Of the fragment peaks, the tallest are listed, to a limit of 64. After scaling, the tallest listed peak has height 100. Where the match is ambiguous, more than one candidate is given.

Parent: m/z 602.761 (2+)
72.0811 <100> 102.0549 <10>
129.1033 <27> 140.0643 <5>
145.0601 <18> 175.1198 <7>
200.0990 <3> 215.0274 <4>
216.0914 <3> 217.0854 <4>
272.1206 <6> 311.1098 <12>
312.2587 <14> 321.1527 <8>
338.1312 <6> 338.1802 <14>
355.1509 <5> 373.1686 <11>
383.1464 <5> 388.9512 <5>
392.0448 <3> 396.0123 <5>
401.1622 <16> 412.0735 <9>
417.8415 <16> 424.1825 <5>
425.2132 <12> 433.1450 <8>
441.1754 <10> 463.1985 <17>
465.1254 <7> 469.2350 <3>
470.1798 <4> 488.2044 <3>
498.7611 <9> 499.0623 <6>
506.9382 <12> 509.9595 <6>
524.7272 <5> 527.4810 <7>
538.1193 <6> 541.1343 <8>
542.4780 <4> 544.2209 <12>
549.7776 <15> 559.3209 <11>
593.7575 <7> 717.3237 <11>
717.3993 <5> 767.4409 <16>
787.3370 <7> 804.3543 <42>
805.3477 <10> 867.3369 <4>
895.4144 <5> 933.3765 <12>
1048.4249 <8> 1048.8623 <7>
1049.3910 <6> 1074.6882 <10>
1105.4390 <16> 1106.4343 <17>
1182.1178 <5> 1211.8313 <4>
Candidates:
- VGDESYESYR [very high]
Calculated mass: 1203.5044 Da | Share of listed intensity explained: 52% | Backbone bonds with an ion: 8 of 9 | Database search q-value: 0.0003 | Observed mass: 1203.507 Da | Residues whose order the peaks leave open: Y6-E7
Peak labels: 72.0811 = imm(V) | 804.3543 = y6 | 129.1033 = a2 | 1106.4343 = y9 isotope | 401.1622 = b4 | 1105.4390 = y9 | 338.1802 = y2 | 544.2209 = y9-H2O++ | 933.3765 = y7 | 425.2132 = y3 | 373.1686 = a4 | 717.3237 = y5 | 102.0549 = imm(E) | 1048.4249 = y8 | 321.1527 = y2-NH3 | 175.1198 = y1 | 593.7575 = prec-H2O++ | 787.3370 = y6-NH3 | 272.1206 = b3 | 470.1798 = b5-H2O | 867.3369 = b8 | 488.2044 = b5

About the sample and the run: The sample was obtained from Morus alba. The sample: material: suspension culture cells; extract: total protein, phenol extraction, tryptic digest. The protease here was trypsin. Acquisition: CID on 6550 iFunnel Q-TOF LC/MS.